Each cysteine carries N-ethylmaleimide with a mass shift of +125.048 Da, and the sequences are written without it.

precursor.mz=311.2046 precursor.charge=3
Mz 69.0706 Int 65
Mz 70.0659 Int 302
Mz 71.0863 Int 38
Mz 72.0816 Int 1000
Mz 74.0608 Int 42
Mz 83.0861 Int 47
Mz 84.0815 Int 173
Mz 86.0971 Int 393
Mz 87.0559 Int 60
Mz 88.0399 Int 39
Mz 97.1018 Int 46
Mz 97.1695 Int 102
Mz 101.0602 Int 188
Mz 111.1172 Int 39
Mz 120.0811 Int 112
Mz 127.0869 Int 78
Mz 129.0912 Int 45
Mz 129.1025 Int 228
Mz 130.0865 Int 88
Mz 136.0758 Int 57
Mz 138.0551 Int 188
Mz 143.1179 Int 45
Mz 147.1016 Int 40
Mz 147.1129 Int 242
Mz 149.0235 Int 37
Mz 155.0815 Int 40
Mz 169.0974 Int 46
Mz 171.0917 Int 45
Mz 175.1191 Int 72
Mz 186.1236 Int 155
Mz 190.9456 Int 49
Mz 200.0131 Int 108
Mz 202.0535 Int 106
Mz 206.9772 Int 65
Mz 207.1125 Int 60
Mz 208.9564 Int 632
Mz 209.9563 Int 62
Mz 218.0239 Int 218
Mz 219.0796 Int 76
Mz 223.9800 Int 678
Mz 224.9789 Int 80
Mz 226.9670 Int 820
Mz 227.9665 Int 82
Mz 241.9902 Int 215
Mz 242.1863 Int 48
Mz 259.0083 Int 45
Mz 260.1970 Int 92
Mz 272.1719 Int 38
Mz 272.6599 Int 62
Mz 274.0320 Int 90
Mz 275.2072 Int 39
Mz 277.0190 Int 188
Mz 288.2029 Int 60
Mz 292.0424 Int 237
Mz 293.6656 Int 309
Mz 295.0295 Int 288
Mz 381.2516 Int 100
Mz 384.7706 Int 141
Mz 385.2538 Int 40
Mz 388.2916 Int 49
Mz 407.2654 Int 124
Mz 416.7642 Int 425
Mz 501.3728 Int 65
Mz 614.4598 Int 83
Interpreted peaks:
immonium V: 72.0816
immonium L/I: 86.0971
y1: 147.1129
y1-H2O: 129.1025
immonium K-NH3: 84.0815
y6++: 381.2516
y1-NH3: 130.0865
y5: 614.4598
y4: 501.3728
y3: 388.2916
a2: 143.1179
y1++: 74.0608
y2: 275.2072
Candidate peptides:
1. VAM[+15.9949]ILLKK (prob. 0.99)
Modifications: oxidation on M3
Molecular formula: C43H82N10O10S
Monoisotopic mass: 930.5936 Da
Intensity explained: 26%
Bonds covered: 6 of 7
Species: Drosophila melanogaster

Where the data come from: The sample under study is from Drosophila melanogaster. The sample: strain: S2R+; material: cells; genotype: control knockdown (lacZ dsRNA). Digestion protease: trypsin. Fragmentation was carried out by HCD, with Q Exactive Plus as the instrument.